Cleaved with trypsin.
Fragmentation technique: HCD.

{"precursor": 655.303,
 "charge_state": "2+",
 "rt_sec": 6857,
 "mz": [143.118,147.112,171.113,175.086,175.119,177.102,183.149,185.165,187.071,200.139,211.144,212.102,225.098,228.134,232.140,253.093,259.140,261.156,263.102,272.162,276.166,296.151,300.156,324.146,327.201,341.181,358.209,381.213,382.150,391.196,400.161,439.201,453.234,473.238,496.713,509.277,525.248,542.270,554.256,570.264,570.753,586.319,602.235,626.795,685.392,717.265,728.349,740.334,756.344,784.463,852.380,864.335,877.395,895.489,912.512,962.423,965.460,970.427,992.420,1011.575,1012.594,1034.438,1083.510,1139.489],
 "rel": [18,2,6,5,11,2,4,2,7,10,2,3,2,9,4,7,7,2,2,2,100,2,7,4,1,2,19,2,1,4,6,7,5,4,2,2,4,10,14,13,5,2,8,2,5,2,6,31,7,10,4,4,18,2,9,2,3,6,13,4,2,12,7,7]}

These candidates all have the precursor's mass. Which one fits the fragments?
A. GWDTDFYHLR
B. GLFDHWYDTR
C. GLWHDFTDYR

Candidate B. How many b and y ions does each candidate match? 2 for A, 15 for B and 6 for C.

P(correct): 99%
Interpreted peaks: 276.166: y2, 740.334: y5, 877.395: y6, 143.118: a2, 554.256: y4, 992.420: y7, 570.264: b5, 1034.438: b8, 175.119: y1, 542.270: a5, 602.235: int DHWY, 756.344: b6, 253.093: int DH, 439.201: y6^2+, 1139.489: y8, 259.140: y2-17, 728.349: a6, 400.161: int FDH, 171.113: b2, 324.146: int HW, 391.196: y3, 263.102: int FD, 225.098: int DH-28, 626.795: y9^2+, 296.151: int HW-28, 496.713: y7^2+